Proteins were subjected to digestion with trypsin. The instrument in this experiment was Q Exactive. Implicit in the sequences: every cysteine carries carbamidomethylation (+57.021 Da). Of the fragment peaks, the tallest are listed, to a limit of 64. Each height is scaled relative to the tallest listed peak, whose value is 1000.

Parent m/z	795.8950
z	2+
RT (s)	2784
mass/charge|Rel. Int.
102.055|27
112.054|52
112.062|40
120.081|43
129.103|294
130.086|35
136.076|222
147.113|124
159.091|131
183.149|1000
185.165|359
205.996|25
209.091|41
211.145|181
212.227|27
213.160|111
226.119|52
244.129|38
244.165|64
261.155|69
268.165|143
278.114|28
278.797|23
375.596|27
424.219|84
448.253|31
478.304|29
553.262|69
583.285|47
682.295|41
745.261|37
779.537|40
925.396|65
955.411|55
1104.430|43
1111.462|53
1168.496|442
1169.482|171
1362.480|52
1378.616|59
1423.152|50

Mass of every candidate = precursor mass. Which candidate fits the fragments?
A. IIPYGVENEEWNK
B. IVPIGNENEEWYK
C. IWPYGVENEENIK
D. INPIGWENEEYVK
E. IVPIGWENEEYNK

E

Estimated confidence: confident, 99%
Marked peaks: immonium E at 102.055, y1-H2O at 129.103, y1-NH3 at 130.086, immonium Y at 136.076, y1 at 147.113, immonium W at 159.091, int PI-CO at 183.149, a2 at 185.165, int PI at 211.145, b2 at 213.160, y2-NH3 at 244.129, y2 at 261.155, int PIG at 268.165, int YN at 278.114, y3 at 424.219, y4 at 553.262, int PIGWE at 583.285, y5 at 682.295, y7 at 925.396, y8 at 1111.462, y9 at 1168.496, y11 at 1378.616